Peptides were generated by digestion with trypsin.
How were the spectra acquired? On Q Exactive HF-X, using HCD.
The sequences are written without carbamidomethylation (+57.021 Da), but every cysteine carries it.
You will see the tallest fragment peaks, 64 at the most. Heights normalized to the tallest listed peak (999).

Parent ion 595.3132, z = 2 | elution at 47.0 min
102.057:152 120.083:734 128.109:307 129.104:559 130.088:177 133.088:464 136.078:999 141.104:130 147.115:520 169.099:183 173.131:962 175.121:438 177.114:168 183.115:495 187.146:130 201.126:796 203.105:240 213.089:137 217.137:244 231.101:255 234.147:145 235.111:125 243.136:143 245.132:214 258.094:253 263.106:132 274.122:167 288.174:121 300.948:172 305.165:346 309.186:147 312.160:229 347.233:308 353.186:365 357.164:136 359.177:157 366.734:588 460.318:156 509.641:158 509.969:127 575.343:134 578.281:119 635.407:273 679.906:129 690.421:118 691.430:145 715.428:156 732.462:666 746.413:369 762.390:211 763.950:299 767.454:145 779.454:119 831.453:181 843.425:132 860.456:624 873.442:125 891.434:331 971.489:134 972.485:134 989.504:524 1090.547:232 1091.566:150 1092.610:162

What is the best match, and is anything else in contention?
1. VTENGNDITVK - 99%

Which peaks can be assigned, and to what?
173.131 -> a(2) | 201.126 -> b(2) | 860.456 -> y(8) | 129.104 -> y(1)-18 | 989.504 -> y(9) | 147.115 -> y(1) | 183.115 -> b(2)-18 | 746.413 -> y(7) | 347.233 -> y(3) | 1090.547 -> y(10) | 312.160 -> b(3)-18 | 130.088 -> y(1)-17 | 460.318 -> y(4) | 102.057 -> imm(E) | 575.343 -> y(5) | 971.489 -> y(9)-18 | 972.485 -> y(9)-17 | 843.425 -> y(8)-17 | 288.174 -> y(5)^2+

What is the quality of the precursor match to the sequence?
Computed m/z 595.3066, giving +11.1 ppm error.

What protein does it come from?
Large ribosomal subunit protein uL6 (rplF, A0A2R7ZUG4, Carnobacterium divergens), residues 17 to 27.